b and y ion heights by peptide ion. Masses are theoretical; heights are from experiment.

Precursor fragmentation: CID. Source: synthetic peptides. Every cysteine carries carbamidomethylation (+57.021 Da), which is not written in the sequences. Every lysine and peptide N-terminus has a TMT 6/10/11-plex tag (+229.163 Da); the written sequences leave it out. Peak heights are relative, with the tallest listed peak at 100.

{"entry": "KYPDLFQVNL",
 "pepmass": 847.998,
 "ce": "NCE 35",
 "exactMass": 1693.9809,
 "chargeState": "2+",
 "mz_values": [345.21,473.27,538.33,587.43,611.87,620.34,675.89,725.43,733.42,750.49,782.45,945.50,962.57,1075.66,1108.57,1222.72,1350.78,1449.85],
 "intensity_values": [1.0,2.0,5.0,9.0,15.0,6.0,99.0,59.0,3.0,8.0,100.0,3.0,14.0,5.0,2.0,7.0,4.0,2.0],
 "annotation": ["y3+","y4+","b5++","b1+","b6++","y5+","b7++","b8++","y6+","b2+","b9++","y8+","b4+","b5+","y9+","b6+","b7+","b8+"]}

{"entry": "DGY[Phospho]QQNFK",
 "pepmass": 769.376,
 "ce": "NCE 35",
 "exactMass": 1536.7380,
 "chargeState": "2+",
 "mz_values": [345.20,376.28,402.22,447.26,523.34,597.28,637.39,645.25,773.31,893.50,901.37,1015.41,1136.53,1162.48,1193.56],
 "intensity_values": [83.0,44.0,10.0,1.0,35.0,2.0,29.0,17.0,5.0,15.0,26.0,35.0,10.0,41.0,100.0],
 "annotation": ["b1+","y1+","b2+","y5++","y2+","y7++","y3+","b3+","b4+","y5+","b5+","b6+","y6+","b7+","y7+"]}

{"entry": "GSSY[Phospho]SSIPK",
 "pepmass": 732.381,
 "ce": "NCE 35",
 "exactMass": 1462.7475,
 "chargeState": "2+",
 "mz_values": [287.19,374.22,376.28,461.26,473.33,586.41,673.44,704.29,760.48,791.32,878.35,991.43,1003.51,1088.49,1090.54,1177.57],
 "intensity_values": [3.0,2.0,10.0,2.0,100.0,6.0,4.0,4.0,4.0,3.0,4.0,29.0,2.0,2.0,3.0,3.0],
 "annotation": ["b1+","b2+","y1+","b3+","y2+","y3+","y4+","b4+","y5+","b5+","b6+","b7+","y6+","b8+","y7+","y8+"]}

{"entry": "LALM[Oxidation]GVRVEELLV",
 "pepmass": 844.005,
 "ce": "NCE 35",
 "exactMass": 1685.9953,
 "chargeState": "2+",
 "mz_values": [343.25,414.29,493.80,527.38,543.34,607.86,672.38,674.41,701.41,728.92,731.43,785.47,857.51,956.58,986.60,1013.60,1160.63,1214.71,1273.72,1343.76,1344.76,1456.84],
 "intensity_values": [7.0,8.0,2.0,7.0,1.0,8.0,26.0,3.0,6.0,43.0,3.0,100.0,4.0,1.0,1.0,6.0,3.0,2.0,3.0,2.0,7.0,3.0],
 "annotation": ["b1+","b2+","b7++","b3+","b8++","b9++","b10++","b4+","y6+","b11++","b5+","b12++","y7+","y8+","b7+","y9+","y10+","b9+","y11+","b10+","y12+","b11+"]}

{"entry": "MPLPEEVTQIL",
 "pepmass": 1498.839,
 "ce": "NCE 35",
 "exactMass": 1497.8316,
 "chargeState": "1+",
 "mz_values": [571.35,797.44,831.45,926.49,928.50,1025.55,1126.60,1138.64,1254.66,1367.74],
 "intensity_values": [11.0,12.0,2.0,12.0,6.0,18.0,11.0,10.0,57.0,100.0],
 "annotation": ["b3+","b5+","y7+","b6+","y8+","b7+","b8+","y10+","b9+","b10+"]}

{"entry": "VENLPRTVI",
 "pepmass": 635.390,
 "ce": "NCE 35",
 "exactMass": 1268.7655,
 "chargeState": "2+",
 "mz_values": [231.17,329.24,458.28,469.78,471.27,488.32,520.31,569.84,572.32,585.37,685.41,698.46,782.46,812.50,941.54,1138.68],
 "intensity_values": [3.0,22.0,43.0,63.0,4.0,3.0,26.0,66.0,36.0,38.0,100.0,15.0,5.0,52.0,46.0,1.0],
 "annotation": ["y2+","b1+","b2+","b6++","y8++","y4+","b7++","b8++","b3+","y5+","b4+","y6+","b5+","y7+","y8+","b8+"]}